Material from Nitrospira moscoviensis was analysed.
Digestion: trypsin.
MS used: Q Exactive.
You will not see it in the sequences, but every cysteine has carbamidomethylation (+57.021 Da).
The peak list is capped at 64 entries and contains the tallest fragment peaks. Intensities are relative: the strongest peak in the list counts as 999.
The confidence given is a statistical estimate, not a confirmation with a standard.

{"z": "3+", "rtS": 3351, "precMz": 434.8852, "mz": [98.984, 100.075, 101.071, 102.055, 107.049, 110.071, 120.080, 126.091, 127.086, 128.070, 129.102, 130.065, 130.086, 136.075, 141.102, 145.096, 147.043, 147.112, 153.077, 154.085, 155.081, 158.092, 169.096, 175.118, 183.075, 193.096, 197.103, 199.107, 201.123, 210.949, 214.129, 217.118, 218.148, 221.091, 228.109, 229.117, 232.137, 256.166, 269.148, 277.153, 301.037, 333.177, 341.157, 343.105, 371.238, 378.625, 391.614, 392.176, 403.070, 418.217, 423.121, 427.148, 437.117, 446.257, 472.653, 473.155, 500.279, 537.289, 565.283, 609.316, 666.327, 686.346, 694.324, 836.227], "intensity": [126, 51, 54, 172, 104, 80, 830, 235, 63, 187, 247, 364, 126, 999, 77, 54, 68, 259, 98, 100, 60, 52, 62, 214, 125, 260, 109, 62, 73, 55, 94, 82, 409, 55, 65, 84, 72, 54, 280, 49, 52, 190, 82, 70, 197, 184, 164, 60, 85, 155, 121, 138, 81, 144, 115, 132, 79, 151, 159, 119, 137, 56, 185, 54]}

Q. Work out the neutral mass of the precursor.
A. 1301.634 Da, from (m/z − 1.00728) × 3.

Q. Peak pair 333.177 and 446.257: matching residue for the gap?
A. The interval measures 113.080 and matches leucine or isoleucine (L/I), residue mass 113.084.

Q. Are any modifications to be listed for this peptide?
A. Modifications to report: none.

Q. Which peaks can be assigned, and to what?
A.
136.075,Imm-Y
120.080,Imm-F
218.148,y2
147.112,y1
129.102,y1-18
333.177,y3
694.324,b6
102.055,Imm-E
565.283,b5
418.217,b4
537.289,a5
446.257,y4
666.327,a6
130.086,y1-17
609.316,y5
197.103,b2-17
214.129,b2
229.117,internal-LD
201.123,y2-17
392.176,internal-YLD
277.153,internal-YL

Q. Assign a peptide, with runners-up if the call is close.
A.
* GRFGFEYLDAK	0.99

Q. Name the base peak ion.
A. m/z 136.075 is assigned as Imm-Y, that is, the immonium ion of tyrosine.